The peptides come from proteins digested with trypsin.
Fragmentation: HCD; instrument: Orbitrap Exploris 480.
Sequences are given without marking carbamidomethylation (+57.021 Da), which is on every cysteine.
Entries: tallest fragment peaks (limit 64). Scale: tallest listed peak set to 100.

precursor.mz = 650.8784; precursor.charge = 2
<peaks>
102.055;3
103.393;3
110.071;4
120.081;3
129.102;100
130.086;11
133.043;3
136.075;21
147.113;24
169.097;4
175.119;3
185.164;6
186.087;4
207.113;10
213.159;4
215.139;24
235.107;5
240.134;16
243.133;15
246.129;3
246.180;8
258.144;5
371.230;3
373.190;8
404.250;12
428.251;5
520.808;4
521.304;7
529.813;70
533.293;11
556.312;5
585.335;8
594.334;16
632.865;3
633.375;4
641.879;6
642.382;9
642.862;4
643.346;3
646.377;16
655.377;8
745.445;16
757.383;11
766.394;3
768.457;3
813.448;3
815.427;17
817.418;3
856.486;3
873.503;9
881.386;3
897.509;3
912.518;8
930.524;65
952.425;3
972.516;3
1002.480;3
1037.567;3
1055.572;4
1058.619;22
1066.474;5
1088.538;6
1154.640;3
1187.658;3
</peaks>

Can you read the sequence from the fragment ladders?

From precursor m/z 650.8784 and charge 2+, the neutral mass comes to 1299.742 Da.

The y-ion series, read from the C-terminus, with a start of 19.018 (water plus a proton):
y1 147.113: +128.095 = K
y2 246.180: +99.067 = V
y4 404.250: +158.070 = perhaps A + S, or G + T (order unknown)
y5 533.293: +129.043 = E
y6 646.377: +113.084 = L/I
y7 745.445: +99.068 = V
y8 873.503: +128.058 = Q
y9 930.524: +57.021 = G
y10 1058.619: +128.095 = K
y11 1187.658: +129.039 = E
From the last y ion to the whole peptide (MH+): 113.09 = L/I

b series, N-terminal residue first, counted from a proton (1.007):
b2 243.133: +242.126 = perhaps E + L/I, or K + N (order unknown)
b3 371.230: +128.097 = K
b4 428.251: +57.021 = G
b5 556.312: +128.061 = Q
b6 655.377: +99.065 = V
b7 768.457: +113.080 = L/I
b8 897.509: +129.052 = E
b10 1055.572: +158.063 = perhaps A + S, or G + T (order unknown)
b11 1154.640: +99.068 = V
Step from the final b ion to the whole peptide (MH+ - H2O): 128.10 = K

Together the steps give LEKGQVLE{158.063}VK, with each open stretch written as its mass. Any L could be I.

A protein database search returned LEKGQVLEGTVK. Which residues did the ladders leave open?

158.063 = GT (calculated 158.069)
Its calculated mass is 1299.740 Da, and the precursor gives 1299.742.

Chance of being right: 99%
Peak identities: imm. E = 102.055 | y1-H2O = 129.102 | y1-NH3 = 130.086 | y1 = 147.113 | internal-VL-CO = 185.164 | internal-GQ = 186.087 | internal-VL = 213.159 | a2 = 215.139 | internal-EK-H2O = 240.134 | b2 = 243.133 | y2 = 246.180 | internal-EK = 258.144 | b3 = 371.230 | y4 = 404.250 | b4 = 428.251 | y10-H2O 2+ = 520.808 | y10-NH3 2+ = 521.304 | y10 2+ = 529.813 | y5 = 533.293 | b5 = 556.312 | y11-H2O 2+ = 585.335 | y11 2+ = 594.334 | y6 = 646.377 | b6 = 655.377 | y7 = 745.445 | b7 = 768.457 | y8 = 873.503 | b8 = 897.509 | y9-H2O = 912.518 | y9 = 930.524 | b10-H2O = 1037.567 | b10 = 1055.572 | y10 = 1058.619 | b11 = 1154.640 | y11 = 1187.658